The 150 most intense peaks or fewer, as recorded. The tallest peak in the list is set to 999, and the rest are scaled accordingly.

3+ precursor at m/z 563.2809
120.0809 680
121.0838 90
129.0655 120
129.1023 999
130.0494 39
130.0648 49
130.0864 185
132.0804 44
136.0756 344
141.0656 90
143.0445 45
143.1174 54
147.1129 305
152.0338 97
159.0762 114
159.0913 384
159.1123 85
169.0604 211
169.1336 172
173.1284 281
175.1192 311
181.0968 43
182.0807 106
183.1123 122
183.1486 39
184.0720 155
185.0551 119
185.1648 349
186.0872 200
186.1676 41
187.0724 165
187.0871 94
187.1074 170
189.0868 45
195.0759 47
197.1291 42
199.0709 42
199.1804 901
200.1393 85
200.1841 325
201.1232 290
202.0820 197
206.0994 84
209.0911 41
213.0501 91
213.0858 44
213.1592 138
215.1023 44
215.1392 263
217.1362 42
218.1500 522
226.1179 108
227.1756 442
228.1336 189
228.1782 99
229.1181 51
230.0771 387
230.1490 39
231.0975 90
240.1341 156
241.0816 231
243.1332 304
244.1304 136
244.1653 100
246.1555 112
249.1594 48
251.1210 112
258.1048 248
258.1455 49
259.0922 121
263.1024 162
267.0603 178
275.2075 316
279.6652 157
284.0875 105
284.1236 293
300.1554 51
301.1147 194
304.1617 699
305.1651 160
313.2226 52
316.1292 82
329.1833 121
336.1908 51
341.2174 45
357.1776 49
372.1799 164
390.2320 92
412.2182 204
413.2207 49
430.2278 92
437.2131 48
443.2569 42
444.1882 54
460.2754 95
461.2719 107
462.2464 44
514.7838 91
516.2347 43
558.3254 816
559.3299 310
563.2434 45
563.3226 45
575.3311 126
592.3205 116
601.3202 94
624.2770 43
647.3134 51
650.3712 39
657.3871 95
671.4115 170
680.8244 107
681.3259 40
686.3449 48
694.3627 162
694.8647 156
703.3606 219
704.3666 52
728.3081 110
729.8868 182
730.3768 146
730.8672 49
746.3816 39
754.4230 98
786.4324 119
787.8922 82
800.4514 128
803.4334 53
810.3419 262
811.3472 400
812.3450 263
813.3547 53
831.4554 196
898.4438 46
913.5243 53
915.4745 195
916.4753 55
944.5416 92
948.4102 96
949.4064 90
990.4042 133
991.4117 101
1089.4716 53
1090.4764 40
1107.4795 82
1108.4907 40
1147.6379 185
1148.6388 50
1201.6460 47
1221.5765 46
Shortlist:
1) NDAWEQLKNELEAK, 99%
Modifications: none | Calculated monoisotopic mass: 1686.8213 Da | Mass error: -0.3 ppm | Residues the ladder does not order: N1-D2, E5-Q6, N9-E10, L11-E12
Peak labels: y1-H2O 129.1023, y1-NH3 130.0864, y1 147.1129, imm W 159.0913, y2-H2O 200.1393, y2-NH3 201.1232, a2 202.0820, b2-NH3 213.0501, y2 218.1500, b2 230.0771, b3-NH3 284.0875, b3 301.1147, y3-H2O 329.1833, int. NEL 357.1776, int. WEQ 444.1882, y4 460.2754, y10-H2O^2+ 592.3205, y10^2+ 601.3202, y11^2+ 694.3627, y11^2+ 13C 694.8647, y6 703.3606, y6 13C 704.3666, y12^2+ 729.8868, y7 831.4554, y8 944.5416, y10 1201.6460

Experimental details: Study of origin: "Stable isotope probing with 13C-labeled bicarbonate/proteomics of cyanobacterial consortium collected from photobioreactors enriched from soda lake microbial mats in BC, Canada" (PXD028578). Cell pellets lysed in SDT buffer with bead beating and heating; FASP tryptic digestion; nanoLC on 50 cm PepMap C18 column, 260 min gradient, Q Exactive Plus Orbitrap; 13C/12C of peptides by Calis-p. Conditions of this sample: organism: cyanobacterial consortium (Candidatus Phormidium alkaliphilum with heterotrophic bacteria); material: cell pellet; treatment: 13C-bicarbonate (2% 13C); setting: stirred photobioreactor, 16:8 h light:dark. Digestion of the proteins employed trypsin. For these spectra the fragmentation method was HCD.